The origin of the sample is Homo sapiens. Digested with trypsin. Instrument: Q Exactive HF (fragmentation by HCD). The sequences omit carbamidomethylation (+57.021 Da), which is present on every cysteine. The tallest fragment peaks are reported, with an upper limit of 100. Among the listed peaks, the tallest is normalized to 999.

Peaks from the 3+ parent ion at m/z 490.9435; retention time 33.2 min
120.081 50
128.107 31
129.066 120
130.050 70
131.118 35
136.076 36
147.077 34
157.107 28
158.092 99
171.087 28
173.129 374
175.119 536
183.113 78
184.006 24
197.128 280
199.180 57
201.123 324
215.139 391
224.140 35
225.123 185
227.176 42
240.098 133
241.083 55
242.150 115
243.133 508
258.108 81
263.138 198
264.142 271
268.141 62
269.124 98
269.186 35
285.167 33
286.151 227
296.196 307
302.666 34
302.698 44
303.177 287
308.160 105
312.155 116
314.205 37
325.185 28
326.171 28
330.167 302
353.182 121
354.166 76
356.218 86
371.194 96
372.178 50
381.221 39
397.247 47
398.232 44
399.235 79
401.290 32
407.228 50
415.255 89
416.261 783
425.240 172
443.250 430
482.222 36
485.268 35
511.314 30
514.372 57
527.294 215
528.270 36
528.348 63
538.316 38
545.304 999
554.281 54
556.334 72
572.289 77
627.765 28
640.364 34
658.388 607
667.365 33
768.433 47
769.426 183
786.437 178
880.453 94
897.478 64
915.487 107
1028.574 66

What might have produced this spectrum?
LSLEIEQLELQR
Confidence: secure, 99%

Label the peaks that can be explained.
y1: 175.12
y2: 303.18
y3: 416.26
y4: 545.30
y5: 658.39
y7: 915.49
y8: 1028.57
b2: 201.12
b3: 314.21
b4: 443.25
b5: 556.33
y1-H2O: 157.11
y1-NH3: 158.09
y2-H2O: 285.17
y2-NH3: 286.15
y3-NH3: 399.24
y4-H2O: 527.29
y6-H2O: 768.43
y6-NH3: 769.43
y7-H2O: 897.48
b2-H2O: 183.11
b3-H2O: 296.20
b4-H2O: 425.24
b6-H2O: 667.37
a2: 173.13
a4: 415.26
parent-NH3^3: 485.27
int(LE-CO): 215.14
int(LE-H2O): 225.12
int(EQ-H2O): 240.10
int(QL): 242.15
int(LE): 243.13
int(EQ): 258.11
int(SLE-H2O): 312.16
int(SLE): 330.17
int(IEQ-H2O): 353.18
int(EIE-H2O): 354.17
int(LEI): 356.22
int(IEQ): 371.19
int(EIE): 372.18

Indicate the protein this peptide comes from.
C4b-binding protein alpha chain (C4BPA, P04003), residues 574 to 585.

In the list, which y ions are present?
y1, y2, y3, y4, y5, y7 and y8.